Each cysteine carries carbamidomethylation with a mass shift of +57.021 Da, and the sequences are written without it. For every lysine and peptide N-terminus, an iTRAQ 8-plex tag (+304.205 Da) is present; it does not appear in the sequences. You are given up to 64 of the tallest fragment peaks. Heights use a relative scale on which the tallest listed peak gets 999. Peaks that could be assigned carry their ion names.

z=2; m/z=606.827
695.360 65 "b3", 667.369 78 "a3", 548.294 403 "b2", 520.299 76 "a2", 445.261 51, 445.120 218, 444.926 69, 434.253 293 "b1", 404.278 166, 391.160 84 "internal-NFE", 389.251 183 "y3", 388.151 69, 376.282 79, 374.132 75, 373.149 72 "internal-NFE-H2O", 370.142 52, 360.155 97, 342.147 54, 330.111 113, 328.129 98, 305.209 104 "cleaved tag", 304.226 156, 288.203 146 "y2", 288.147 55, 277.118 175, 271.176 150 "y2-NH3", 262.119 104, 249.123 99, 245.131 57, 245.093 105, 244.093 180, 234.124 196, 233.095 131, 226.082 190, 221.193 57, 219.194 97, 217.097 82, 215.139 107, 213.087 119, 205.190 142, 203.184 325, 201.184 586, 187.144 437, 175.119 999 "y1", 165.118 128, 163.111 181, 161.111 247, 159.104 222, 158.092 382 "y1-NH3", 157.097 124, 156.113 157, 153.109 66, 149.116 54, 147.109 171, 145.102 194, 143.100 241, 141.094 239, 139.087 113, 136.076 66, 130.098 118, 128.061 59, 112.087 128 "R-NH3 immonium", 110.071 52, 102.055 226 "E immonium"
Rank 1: ENFETLR
Probability: 99%
Close rivals: none found
Elemental formula: C46[13C]7H85N14[15N]O17 | Cleavages seen: 6 of 6 | Precursor neutral mass: 1211.639 Da | Stretches of unproven order: none

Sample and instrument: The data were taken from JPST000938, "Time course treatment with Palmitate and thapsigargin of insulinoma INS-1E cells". Sample: Rattus rattus. Conditions of this sample: material: INS-1E insulinoma cells; strain: INS-1E. The proteins had been digested by trypsin. Instrument: LTQ Orbitrap Velos, HCD.